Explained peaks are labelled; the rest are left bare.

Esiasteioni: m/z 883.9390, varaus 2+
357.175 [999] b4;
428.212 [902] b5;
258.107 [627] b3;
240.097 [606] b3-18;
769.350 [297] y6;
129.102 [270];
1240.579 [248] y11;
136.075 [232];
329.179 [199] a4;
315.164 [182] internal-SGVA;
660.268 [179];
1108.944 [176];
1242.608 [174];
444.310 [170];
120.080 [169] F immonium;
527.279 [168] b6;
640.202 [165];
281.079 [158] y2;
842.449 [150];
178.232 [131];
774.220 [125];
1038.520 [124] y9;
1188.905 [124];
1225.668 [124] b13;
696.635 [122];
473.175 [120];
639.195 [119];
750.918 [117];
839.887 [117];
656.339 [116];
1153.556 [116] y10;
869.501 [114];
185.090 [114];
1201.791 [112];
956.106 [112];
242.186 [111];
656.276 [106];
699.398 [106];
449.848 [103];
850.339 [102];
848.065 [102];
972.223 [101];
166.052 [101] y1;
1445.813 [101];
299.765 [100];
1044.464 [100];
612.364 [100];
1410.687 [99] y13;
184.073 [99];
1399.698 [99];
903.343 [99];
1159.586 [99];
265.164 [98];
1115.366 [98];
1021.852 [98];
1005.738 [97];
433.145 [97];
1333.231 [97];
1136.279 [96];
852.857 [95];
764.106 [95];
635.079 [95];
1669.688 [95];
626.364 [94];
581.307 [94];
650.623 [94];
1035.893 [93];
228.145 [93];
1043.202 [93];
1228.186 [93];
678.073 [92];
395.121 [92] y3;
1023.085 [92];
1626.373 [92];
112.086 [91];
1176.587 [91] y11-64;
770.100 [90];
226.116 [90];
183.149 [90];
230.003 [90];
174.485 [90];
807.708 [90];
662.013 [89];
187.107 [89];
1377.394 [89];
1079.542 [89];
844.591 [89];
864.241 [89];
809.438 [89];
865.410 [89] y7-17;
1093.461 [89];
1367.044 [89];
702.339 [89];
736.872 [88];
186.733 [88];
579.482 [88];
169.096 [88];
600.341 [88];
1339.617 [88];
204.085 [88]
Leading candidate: [+42.0106]-ASGVAVSDGVIKVFNDM[+15.9949]
Estimated probability: 99%
Could also be: none close
Theoretical neutral mass: 1765.8557 Da | Error: +4.4 ppm | Matched intensity: 38% | Backbone bonds with an ion: 11 of 16 | Measured neutral mass: 1765.863 Da | Order not fixed by the main ion series: A1-G3, G9-I11, K12-V13

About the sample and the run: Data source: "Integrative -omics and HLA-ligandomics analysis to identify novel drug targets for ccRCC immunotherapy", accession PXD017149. The sample material stems from Homo sapiens. Sample details: material: tumor tissue; clinical group: clear cell renal cell carcinoma; extract: HLA class II peptides (Tü39 and L243 immunoprecipitation). These are peptides measured without any protease digest. The instrument was LTQ Orbitrap, and the fragmentation method was HCD.